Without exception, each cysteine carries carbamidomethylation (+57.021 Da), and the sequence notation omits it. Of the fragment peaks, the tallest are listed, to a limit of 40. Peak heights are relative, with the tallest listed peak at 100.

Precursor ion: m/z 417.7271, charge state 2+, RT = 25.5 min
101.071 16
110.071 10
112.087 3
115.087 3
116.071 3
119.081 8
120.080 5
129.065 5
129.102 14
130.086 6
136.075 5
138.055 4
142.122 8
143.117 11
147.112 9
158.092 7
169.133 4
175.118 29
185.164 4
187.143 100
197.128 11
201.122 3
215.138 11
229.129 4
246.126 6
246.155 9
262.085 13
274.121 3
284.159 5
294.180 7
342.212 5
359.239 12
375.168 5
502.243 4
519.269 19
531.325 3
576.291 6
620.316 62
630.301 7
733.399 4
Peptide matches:
* TLTCLAR	0.99
Mass error: -3.9 ppm | Bonds covered: 6 of 6 | Cleavage: one end was not made by the enzyme | Order not shown by the fragments: none
Fragment annotation:
101.071 16 unknown
110.071 10 unknown
112.087 3 imm. R-NH3
115.087 3 unknown
116.071 3 unknown
119.081 8 unknown
120.080 5 unknown
129.065 5 unknown
129.102 14 unknown
130.086 6 unknown
136.075 5 unknown
138.055 4 unknown
142.122 8 unknown
143.117 11 unknown
147.112 9 unknown
158.092 7 y1-NH3
169.133 4 unknown
175.118 29 y1
185.164 4 unknown
187.143 100 a2
197.128 11 b2-H2O
201.122 3 unknown
215.138 11 b2
229.129 4 y2-NH3
246.126 6 internal CL-CO
246.155 9 y2
262.085 13 internal TC
274.121 3 internal CL
284.159 5 unknown
294.180 7 unknown
342.212 5 y3-NH3
359.239 12 y3
375.168 5 internal LTC
502.243 4 y4-NH3
519.269 19 y4
531.325 3 unknown
576.291 6 unknown
620.316 62 y5
630.301 7 unknown
733.399 4 y6

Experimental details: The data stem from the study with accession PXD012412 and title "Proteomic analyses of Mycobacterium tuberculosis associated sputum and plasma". Organisms in this study: Mycobacterium tuberculosis and Homo sapiens. Conditions of this sample: extract: FASP tryptic digest. Proteins were proteolysed with trypsin. Spectra from Q Exactive, fragmentation method HCD.